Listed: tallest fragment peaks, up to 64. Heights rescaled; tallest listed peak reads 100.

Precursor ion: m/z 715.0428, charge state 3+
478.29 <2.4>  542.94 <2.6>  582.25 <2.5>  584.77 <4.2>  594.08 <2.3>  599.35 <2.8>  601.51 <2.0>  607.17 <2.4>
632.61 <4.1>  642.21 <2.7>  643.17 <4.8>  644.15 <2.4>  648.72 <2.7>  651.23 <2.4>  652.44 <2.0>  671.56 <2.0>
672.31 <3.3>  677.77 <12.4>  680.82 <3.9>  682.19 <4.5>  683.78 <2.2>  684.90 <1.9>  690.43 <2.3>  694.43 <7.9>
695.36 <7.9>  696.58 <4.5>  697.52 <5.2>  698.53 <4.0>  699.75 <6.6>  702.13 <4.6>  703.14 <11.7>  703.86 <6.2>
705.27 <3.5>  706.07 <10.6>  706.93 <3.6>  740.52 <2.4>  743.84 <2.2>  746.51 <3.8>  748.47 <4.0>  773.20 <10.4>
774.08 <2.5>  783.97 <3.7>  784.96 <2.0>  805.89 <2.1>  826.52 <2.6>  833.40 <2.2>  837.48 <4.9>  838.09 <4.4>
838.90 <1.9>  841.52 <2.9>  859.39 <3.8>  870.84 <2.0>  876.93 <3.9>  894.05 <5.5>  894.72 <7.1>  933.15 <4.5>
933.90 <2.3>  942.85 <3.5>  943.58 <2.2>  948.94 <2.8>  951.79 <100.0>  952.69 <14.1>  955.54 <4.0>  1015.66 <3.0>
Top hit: LKDLEFLAEENFSQFGKK, 99%
Mods: none | Elemental formula: C99H151N23O30 | Mass error: +3.2 ppm | Bonds covered: 7 of 17 | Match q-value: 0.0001 | Precursor neutral mass: 2142.107 Da
Peak assignments: 599.35 is b5, 677.77 is y17³⁺, 694.43 is y6, 746.51 is b6, 773.20 is y13²⁺, 859.39 is b7, 951.79 is y16²⁺, 955.54 is y8

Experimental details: The study covers Bathymodiolus thermophilus and Bathymodiolus azoricus. Experimental condition: material: gill tissue. Cleavage enzyme: trypsin. Low-resolution MS/MS; allow 0.5 m/z on fragment masses.